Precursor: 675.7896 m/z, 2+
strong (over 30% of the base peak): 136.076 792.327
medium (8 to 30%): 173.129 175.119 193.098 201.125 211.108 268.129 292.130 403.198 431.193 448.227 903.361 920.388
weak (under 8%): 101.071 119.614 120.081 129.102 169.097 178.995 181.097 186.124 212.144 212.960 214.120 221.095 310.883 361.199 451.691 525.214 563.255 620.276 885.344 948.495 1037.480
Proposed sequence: LN[Ammonia-loss]GYQDGGDSWR
Certainty: likely
Marked peaks: 101.071 [imm(Q)], 136.076 [imm(Y)], 175.119 [y1], 193.098 [b2-H2O], 211.108 [b2], 268.129 [b3], 292.130 [internal YQ], 361.199 [y2], 403.198 [a4], 431.193 [b4], 448.227 [y3], 451.691 [y8-H2O++], 563.255 [y4], 620.276 [y5], 792.327 [y7], 885.344 [b9-H2O], 920.388 [y8]

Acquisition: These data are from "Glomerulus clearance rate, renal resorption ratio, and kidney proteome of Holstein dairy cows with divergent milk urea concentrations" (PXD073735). Sampled organism(s): Bos taurus. Conditions of this sample: strain: German Holstein; material: kidney cortex and medulla; medium: total mixed ration, 15% crude protein. Digestion enzyme: trypsin. Spectrometer: Q Exactive HF.